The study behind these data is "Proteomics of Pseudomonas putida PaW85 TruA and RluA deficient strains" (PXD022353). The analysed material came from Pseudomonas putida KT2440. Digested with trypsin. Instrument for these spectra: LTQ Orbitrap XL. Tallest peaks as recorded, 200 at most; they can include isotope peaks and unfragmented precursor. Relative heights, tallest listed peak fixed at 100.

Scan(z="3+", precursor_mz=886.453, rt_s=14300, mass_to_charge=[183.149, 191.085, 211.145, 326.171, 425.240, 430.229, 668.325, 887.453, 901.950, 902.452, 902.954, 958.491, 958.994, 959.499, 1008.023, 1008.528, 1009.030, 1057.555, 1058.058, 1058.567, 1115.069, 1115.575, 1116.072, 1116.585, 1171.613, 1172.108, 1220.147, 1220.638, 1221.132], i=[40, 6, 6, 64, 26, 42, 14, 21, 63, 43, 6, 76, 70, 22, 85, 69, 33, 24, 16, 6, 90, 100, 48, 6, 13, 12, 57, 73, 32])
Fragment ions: 183.149 int PI-CO, 191.085 a2, 211.145 int PI, 326.171 int PID, 425.240 int PIDV, 901.950 y17++, 902.452 y17++ M+1, 902.954 y17++ M+2, 958.491 y18++, 958.994 y18++ M+1, 959.499 y18++ M+2, 1008.023 y19++, 1008.528 y19++ M+1, 1009.030 y19++ M+2, 1057.555 y20++, 1058.058 y20++ M+1, 1058.567 y20++ M+2, 1115.069 y21++, 1115.575 y21++ M+1, 1116.072 y21++ M+2, 1171.613 y22++, 1172.108 y22++ M+1, 1220.147 y23++
Assignment: SMPIDVVLSNSFGFGGTNGSLVFRR 90%
Elemental formula: C118H185N33O35S | Bond coverage: 7 of 24 | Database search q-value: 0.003 | Neutral mass: 2656.337 Da | Residues the ladder does not order: S1-M2, S9-R25